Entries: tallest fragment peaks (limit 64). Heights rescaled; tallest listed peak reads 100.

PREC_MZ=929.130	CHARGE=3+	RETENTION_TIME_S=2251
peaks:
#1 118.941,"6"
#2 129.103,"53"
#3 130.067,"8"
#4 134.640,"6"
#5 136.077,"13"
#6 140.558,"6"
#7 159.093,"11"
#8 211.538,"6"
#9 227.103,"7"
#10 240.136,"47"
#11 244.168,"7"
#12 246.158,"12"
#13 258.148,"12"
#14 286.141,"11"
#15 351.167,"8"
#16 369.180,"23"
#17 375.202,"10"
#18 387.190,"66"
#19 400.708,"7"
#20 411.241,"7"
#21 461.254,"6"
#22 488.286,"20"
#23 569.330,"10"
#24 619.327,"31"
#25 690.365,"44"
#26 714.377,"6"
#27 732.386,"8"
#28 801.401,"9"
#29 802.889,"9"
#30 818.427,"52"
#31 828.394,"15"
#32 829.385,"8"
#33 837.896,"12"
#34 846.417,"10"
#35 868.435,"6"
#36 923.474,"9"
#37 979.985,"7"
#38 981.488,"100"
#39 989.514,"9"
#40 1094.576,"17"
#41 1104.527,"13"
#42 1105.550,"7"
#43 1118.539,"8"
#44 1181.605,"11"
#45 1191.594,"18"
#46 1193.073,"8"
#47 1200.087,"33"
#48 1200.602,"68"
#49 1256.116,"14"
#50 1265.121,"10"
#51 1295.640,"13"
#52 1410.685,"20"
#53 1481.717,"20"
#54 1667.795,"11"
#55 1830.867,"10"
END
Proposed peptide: EKEPETLKYWADNSIYQAMLEAR [confident, 99%]
Chemical formula: C124H189N31O40S
Explained intensity: 68%
Source protein: Isoleucine--tRNA ligase (ileS, A0A4P6HQX8)
Measured neutral mass: 2784.368 Da
Peaks accounted for:
246.158 y2+
375.202 y3+
488.286 y4+
619.327 y5+
690.365 y6+
818.427 y7+
981.488 y8+
1094.576 y9+
1181.605 y10+
1295.640 y11+
1410.685 y12+
1481.717 y13+
1667.795 y14+
1830.867 y15+
979.985 y16++
1200.087 y20++
258.148 b2+
387.190 b3+
802.889 b13++
801.401 y7-NH3+
400.708 y7-H2O++
1191.594 y20-NH3++
1256.116 y21-NH3++
240.136 b2-H2O+
369.180 b3-H2O+
837.896 b14-NH3++
227.103 EP internal
569.330 PETLK internal
136.077 Y immonium
159.093 W immonium

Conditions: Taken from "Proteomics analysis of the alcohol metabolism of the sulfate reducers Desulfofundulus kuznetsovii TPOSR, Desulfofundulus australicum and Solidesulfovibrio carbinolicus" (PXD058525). Sample details: material: cells; genotype: wild type; treatment: electron donor: ethanol; dose: 20 mM; medium: sulfate basal medium with cobalt and vitamin B12; time: mid-exponential phase. Peptides were produced with trypsin as the protease. Spectra were acquired by HCD fragmentation; the instrument was Orbitrap Exploris 480.